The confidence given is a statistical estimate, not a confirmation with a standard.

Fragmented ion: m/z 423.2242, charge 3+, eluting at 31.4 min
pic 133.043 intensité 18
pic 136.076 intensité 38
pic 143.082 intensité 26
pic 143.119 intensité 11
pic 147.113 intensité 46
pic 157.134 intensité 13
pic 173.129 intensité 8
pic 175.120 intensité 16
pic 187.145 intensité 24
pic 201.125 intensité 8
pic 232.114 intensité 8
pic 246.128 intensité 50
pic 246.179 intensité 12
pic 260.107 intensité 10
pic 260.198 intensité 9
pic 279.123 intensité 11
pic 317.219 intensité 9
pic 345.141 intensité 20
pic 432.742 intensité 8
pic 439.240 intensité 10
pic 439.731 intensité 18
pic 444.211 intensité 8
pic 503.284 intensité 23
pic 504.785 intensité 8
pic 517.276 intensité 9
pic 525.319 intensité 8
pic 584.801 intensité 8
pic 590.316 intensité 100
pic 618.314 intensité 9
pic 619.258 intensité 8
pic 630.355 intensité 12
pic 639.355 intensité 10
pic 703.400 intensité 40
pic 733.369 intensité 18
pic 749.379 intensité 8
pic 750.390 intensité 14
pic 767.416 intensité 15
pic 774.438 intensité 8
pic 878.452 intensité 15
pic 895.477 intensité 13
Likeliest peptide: VC[Carbamidomethyl]LQQNHQIK
Match probability: 99%
Elemental formula: C53H90N18O16S | Precursor mass error: +0.4 ppm | Cleavages seen: 8 of 9 | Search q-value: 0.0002 | Protein: Heterogeneous nuclear ribonucleoprotein A1 (100101226, Q1HPT3) | Species: Bombyx mori | Neutral mass: 1266.651 Da | Residues whose order the peaks leave open: H7-Q8
Fragment annotation:
  147.113 y1
  439.731 y7-NH3^2+
  133.043 Imm-C(cam)
  878.452 y7-NH3
  767.416 y6
  750.390 y6-NH3
  895.477 y7
  260.107 b2
  639.355 y5
  260.198 y2
  232.114 a2
  584.801 y9^2+
  504.785 y8^2+
  525.319 y4
Likely also present: AAISGEAVK/2 at m/z 423.24, with b2 143.082, y2 246.179, y3 317.219, y5 503.284, y6 590.316, y7 703.400, y8 774.438

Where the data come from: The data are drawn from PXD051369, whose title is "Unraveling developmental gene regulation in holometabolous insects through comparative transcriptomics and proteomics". Biological source: Bombyx mori. The sample: material: whole animal; time: pupa, day 3 post-pupation; stage: pupa. Proteolytic enzyme: trypsin. Instrument and fragmentation method: Orbitrap Exploris 480, HCD.